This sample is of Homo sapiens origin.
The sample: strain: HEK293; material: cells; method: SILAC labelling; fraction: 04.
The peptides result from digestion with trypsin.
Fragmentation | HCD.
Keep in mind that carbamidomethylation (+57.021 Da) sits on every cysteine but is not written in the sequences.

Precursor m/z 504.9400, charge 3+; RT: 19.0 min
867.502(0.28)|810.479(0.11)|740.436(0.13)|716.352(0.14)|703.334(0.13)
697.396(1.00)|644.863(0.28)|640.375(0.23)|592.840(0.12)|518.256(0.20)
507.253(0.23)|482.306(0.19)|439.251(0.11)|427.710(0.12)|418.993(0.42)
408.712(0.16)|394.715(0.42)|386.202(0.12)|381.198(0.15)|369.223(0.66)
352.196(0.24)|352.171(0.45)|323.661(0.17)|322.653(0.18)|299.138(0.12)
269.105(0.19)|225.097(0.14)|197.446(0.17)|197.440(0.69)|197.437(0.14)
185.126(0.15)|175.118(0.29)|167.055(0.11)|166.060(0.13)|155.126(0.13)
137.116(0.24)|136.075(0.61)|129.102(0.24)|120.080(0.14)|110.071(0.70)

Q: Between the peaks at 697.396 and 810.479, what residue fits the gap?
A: Delta = 113.083; match: leucine or isoleucine (L/I) (residue mass 113.084).

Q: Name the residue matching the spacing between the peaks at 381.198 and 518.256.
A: The step is 137.058; histidine (H) has residue mass 137.059 and matches it.

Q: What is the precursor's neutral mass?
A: Take the m/z, subtract 1.00728, multiply what remains by 3, and you get 1511.798 Da.

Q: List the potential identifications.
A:
#1 SHRHQGLGGTLPPR | 0.99

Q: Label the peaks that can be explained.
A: 110.071 imm H, 175.118 y1, 225.097 b2, 323.661 b5++, 352.171 b6++, 352.196 y3-NH3, 369.223 y3, 381.198 b3, 408.712 b7++, 482.306 y4, 507.253 b10-H2O++, 518.256 b4, 640.375 y6, 644.863 y12++, 697.396 y7, 703.334 b6, 810.479 y8, 867.502 y9